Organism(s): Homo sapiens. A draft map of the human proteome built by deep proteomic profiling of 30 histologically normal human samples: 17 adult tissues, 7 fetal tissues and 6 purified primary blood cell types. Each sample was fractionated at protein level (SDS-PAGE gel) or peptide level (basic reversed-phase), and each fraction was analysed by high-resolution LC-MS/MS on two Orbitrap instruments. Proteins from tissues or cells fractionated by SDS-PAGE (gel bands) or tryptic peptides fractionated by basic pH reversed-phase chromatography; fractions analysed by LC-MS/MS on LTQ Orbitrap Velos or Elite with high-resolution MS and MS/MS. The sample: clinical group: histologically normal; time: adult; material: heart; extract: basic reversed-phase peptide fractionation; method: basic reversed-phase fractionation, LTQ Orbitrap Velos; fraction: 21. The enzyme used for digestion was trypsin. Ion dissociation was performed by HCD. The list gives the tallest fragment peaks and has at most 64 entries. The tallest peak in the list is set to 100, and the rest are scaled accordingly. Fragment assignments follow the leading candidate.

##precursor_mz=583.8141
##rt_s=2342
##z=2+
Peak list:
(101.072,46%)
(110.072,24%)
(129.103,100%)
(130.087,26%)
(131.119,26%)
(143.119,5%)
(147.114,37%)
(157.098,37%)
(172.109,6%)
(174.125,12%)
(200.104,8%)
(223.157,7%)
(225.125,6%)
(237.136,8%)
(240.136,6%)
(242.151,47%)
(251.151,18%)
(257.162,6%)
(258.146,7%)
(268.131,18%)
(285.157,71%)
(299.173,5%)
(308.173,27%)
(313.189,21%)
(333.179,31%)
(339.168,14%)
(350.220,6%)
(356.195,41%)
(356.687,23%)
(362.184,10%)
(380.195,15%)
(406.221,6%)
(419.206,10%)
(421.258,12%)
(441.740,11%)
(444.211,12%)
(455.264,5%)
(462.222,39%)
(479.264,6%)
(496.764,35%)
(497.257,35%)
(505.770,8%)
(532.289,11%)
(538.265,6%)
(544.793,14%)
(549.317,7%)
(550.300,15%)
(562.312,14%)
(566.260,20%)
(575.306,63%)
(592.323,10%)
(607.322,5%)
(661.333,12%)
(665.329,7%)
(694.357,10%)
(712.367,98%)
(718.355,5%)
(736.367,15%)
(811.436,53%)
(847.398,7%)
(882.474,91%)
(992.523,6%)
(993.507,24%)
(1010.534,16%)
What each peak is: 147.114 -> y1, 333.179 -> y3, 462.222 -> y4, 575.306 -> y5, 712.367 -> y6, 356.687 -> y6++, 811.436 -> y7, 406.221 -> y7++, 882.474 -> y8, 441.740 -> y8++, 1010.534 -> y9, 505.770 -> y9++, 157.098 -> b1, 285.157 -> b2, 356.195 -> b3, 455.264 -> b4, 592.323 -> b5, 130.087 -> y1-NH3, 258.146 -> y2-H2O, 444.211 -> y4-H2O, 694.357 -> y6-H2O, 992.523 -> y9-H2O, 993.507 -> y9-NH3, 496.764 -> y9-H2O++, 497.257 -> y9-NH3++, 268.131 -> b2-NH3, 339.168 -> b3-NH3, 129.103 -> a1, 257.162 -> a2, 172.109 -> internal QA-CO, 200.104 -> internal QA, 223.157 -> internal HL-CO, 237.136 -> internal VH, 251.151 -> internal HL, 299.173 -> internal QAV, 308.173 -> internal AVH, 350.220 -> internal VHL, 362.184 -> internal HLE-H2O, 380.195 -> internal HLE, 421.258 -> internal AVHL, 479.264 -> internal VHLE, 101.072 -> Imm-Q, 110.072 -> Imm-H
Best hit: (carb)-LQAVHLEGEK
Confidence: secure, 99%
Intensity explained: 81% | Cleavages seen: 8 of 9 | Protein match: Myomesin-2 (MYOM2, P54296) | Protein positions: 486-495